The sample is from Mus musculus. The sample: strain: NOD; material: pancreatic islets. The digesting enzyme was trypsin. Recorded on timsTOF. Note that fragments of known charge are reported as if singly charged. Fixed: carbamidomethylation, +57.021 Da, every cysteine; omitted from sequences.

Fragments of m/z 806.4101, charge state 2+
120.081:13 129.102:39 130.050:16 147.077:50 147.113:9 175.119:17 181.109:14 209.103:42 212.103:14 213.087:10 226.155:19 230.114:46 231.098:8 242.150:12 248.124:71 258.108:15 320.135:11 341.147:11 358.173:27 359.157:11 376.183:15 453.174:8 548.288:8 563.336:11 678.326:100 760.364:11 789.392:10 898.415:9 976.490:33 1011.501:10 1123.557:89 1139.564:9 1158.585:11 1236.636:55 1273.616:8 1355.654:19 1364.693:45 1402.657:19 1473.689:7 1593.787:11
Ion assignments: 120.081 = imm(F); 130.050 = y1-NH3; 147.077 = y1; 226.155 = b2; 230.114 = y2-H2O; 231.098 = y2-NH3; 242.150 = int(IQ); 248.124 = y2; 258.108 = int(EAG); 358.173 = y3-H2O; 359.157 = y3-NH3; 376.183 = y3; 976.490 = b10; 1123.557 = b11; 1236.636 = b12; 1364.693 = b13
Peptide call: PKPHSEAGTAFIQTQ - fairly high
Mods: none
Precursor mass error: +0.2 ppm
Intensity explained: 56%
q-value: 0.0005
Neutral mass: 1610.806 Da
Order not fixed by the main ion series: P1-K2, P3-A10